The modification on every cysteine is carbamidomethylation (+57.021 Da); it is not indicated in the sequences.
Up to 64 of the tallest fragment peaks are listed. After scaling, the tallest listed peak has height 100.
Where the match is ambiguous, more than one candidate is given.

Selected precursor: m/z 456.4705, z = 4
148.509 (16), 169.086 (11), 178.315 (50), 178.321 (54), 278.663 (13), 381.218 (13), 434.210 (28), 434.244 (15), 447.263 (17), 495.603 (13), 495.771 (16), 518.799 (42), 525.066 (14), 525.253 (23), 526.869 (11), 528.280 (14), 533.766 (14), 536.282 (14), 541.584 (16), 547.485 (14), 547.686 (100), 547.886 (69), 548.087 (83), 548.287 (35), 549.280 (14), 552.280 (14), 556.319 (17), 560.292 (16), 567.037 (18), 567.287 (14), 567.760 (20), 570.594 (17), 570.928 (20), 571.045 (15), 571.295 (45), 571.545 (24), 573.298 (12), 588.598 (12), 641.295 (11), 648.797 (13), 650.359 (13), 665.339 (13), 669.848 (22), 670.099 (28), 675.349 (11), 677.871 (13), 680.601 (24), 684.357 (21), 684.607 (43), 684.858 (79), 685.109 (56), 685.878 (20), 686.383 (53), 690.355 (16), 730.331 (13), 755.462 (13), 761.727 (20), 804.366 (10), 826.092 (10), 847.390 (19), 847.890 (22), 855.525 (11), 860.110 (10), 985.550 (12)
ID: LSFYHQGM[+15.9949]HFDTPVK (prob. 90%)
Formula: C84H119N21O23S
Calculated monoisotopic mass: 1821.8508 Da
Precursor error: +1.1 ppm
Explained intensity: 13%
Bonds covered: 8 of 14
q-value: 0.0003
Measured neutral mass: 1821.853 Da
Order not fixed by the main ion series: Q6-H9, D11-V14
Labelled peaks: c(4) at 528.280 | y(13)³⁺ at 541.584 | c(9)²⁺ at 567.760 | y(14)³⁺ at 570.594 | y(14)³⁺ M+1 at 570.928 | c(10)²⁺ at 641.295 | z(11)²⁺ at 648.797 | c(5) at 665.339 | z(6) at 690.355 | z(12)²⁺ at 730.331 | c(14)²⁺ at 847.390 | c(14)²⁺ M+1 at 847.890

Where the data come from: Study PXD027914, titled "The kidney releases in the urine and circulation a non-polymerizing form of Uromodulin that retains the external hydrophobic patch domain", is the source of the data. Enzymatic digestion was performed using trypsin. Fragmentation = EThcD.